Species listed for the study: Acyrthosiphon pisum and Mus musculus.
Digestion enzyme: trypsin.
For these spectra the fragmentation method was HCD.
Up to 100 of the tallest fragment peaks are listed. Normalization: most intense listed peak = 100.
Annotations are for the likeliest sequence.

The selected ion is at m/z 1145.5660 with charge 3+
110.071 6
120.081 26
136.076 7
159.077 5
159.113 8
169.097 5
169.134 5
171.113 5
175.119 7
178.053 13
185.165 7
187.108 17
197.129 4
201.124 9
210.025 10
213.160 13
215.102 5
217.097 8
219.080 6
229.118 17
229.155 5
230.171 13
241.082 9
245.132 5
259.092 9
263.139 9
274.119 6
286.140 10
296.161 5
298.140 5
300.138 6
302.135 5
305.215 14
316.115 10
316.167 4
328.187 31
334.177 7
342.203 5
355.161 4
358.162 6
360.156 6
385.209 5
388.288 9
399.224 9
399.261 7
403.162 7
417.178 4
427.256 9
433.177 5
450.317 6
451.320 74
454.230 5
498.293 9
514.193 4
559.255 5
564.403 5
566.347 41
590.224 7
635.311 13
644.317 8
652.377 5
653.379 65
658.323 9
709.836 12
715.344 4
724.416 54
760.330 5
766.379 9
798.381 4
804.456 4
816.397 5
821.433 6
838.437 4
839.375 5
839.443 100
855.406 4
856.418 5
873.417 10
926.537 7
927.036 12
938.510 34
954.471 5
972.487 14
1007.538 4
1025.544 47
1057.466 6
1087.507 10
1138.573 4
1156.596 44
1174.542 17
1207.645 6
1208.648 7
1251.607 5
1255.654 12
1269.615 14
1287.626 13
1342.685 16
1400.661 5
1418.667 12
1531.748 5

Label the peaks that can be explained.
ion	m/z
y1 +K[TMTpro]	451.32
y2 +D	566.35
y3 +S	653.38
y4 +A	724.42
y5 +D	839.44
y6 +V	938.51
y7 +S	1025.54
y9 +VM	1255.65
y10 +S	1342.69
b2 +VL	213.16
b3 +D	328.19
b4 +V	427.26
b5 +A	498.29
b6 +C[Carbamidomethyl]	658.32
b7 +G	715.34
b8 +T	816.40
b9 +G	873.42
b10 +V	972.49
b11 +D	1087.51
b12 +S	1174.54
b13 +I	1287.63
b14 +M	1418.67
b15 +L	1531.75
y5-H2O	821.43
y7-H2O	1007.54
y8-H2O	1138.57
b8-H2O	798.38
b9-H2O	855.41
b10-H2O	954.47
b13-H2O	1269.62
b14-H2O	1400.66
a2	185.17
a4	399.26
GT internal	159.08
SV-CO internal	159.11
SV-H2O internal	169.10
VA internal	171.11
SV internal	187.11
SI internal	201.12
DV internal	215.10
MS internal	219.08
LD internal	229.12
EE-H2O internal	241.08
IM internal	245.13
EE internal	259.09
DVA internal	286.14
VDS internal	302.14
EEG internal	316.12
FSV-H2O internal	316.17
FSV internal	334.18
LVE internal	342.20
VEE internal	358.16
LDVA internal	399.22
MSVD internal	433.18
immonium F	120.08
whole tag	305.22

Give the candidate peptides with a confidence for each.
VLDVAC[Carbamidomethyl]GTGVDSIMLVEEGFSVMSVDASDK[TMTpro]
How sure: 99%

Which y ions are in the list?
y1, y2, y3, y4, y5, y6, y7, y9 and y10.